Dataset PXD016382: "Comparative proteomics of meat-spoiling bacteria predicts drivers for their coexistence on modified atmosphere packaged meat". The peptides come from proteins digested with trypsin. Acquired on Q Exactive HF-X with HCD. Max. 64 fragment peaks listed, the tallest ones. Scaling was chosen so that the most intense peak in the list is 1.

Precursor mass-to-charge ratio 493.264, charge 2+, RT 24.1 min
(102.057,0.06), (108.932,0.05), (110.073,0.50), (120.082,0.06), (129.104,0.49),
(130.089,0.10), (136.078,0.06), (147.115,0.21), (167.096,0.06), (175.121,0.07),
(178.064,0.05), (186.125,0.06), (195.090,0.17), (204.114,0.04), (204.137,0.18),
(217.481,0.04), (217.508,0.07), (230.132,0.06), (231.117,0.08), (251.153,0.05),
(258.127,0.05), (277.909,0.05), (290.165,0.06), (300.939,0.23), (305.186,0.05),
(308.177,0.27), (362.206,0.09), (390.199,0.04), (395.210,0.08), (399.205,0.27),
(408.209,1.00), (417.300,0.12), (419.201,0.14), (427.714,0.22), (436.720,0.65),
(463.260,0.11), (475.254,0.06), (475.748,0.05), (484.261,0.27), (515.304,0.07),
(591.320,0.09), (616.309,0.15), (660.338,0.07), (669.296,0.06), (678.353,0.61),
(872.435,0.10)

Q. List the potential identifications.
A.
  IGHSQTGTGK 99%

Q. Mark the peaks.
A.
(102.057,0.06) ?, (108.932,0.05) ?, (110.073,0.50) immonium H, (120.082,0.06) ?, (129.104,0.49) y(1)-H2O,
(130.089,0.10) y(1)-NH3, (136.078,0.06) ?, (147.115,0.21) y(1), (167.096,0.06) internal GH-CO, (175.121,0.07) ?,
(178.064,0.05) ?, (186.125,0.06) y(2)-H2O, (195.090,0.17) internal GH, (204.114,0.04) ?, (204.137,0.18) y(2),
(217.481,0.04) ?, (217.508,0.07) ?, (230.132,0.06) ?, (231.117,0.08) ?, (251.153,0.05) ?,
(258.127,0.05) ?, (277.909,0.05) ?, (290.165,0.06) b(3)-H2O, (300.939,0.23) ?, (305.186,0.05) y(3),
(308.177,0.27) b(3), (362.206,0.09) y(4), (390.199,0.04) ?, (395.210,0.08) b(4), (399.205,0.27) y(8)-H2O++,
(408.209,1.00) y(8)++, (417.300,0.12) ?, (419.201,0.14) ?, (427.714,0.22) y(9)-H2O++, (436.720,0.65) y(9)++,
(463.260,0.11) y(5), (475.254,0.06) ?, (475.748,0.05) ?, (484.261,0.27) precursor-H2O++, (515.304,0.07) ?,
(591.320,0.09) y(6), (616.309,0.15) ?, (660.338,0.07) y(7)-H2O, (669.296,0.06) ?, (678.353,0.61) y(7),
(872.435,0.10) y(9)

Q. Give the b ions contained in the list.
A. b3 and b4.